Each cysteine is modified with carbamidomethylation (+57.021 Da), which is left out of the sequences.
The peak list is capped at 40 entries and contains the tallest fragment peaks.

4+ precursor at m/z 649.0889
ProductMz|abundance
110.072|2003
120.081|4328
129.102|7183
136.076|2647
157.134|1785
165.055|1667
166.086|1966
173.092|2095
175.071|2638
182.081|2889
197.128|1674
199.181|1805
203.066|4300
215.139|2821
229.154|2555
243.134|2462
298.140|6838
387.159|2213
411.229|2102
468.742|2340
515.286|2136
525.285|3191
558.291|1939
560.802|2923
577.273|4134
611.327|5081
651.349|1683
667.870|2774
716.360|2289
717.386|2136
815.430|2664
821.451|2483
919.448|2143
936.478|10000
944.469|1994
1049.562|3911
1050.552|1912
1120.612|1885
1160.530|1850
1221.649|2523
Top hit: DSLESGIKSDQVITAIN[Deamidated]GIKDKNF (prob. 90%)
Modified residues: deamidation on N17
Calculated monoisotopic mass: 2592.3283 Da
Error: -0.7 ppm
Intensity explained: 60%
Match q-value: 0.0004
From protein: Polyribonucleotide nucleotidyltransferase 1, mitochondrial (PNPT1, Q8TCS8)
Position in protein: 400-423
Species: Homo sapiens
Ion assignments: {"imm(F)": 120.081, "y1": 166.086, "internal-TA": 173.092, "a2": 175.071, "internal-IT-H2O": 197.128, "b2": 203.066, "internal-IT": 215.139, "internal-LE": 243.134, "b3-H2O": 298.140, "y7 2+": 411.229, "y8 2+": 468.742, "y9 2+": 525.285, "y10 2+": 560.802, "y11 2+": 611.327, "y5": 651.349, "y12 2+": 667.870, "y7": 821.451, "y8-NH3": 919.448, "y8": 936.478, "y9": 1049.562, "y11": 1221.649}

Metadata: The biological material was derived from Homo sapiens. Experimental condition: material: prefrontal cortex, sarkosyl-insoluble filament extract; clinical group: FTLD-TDP type C; extract: sarkosyl-insoluble, chymotrypsin digest; fraction: 3. Proteolysis: chymotrypsin. MS2 spectra: HCD, acquired on Q Exactive Plus.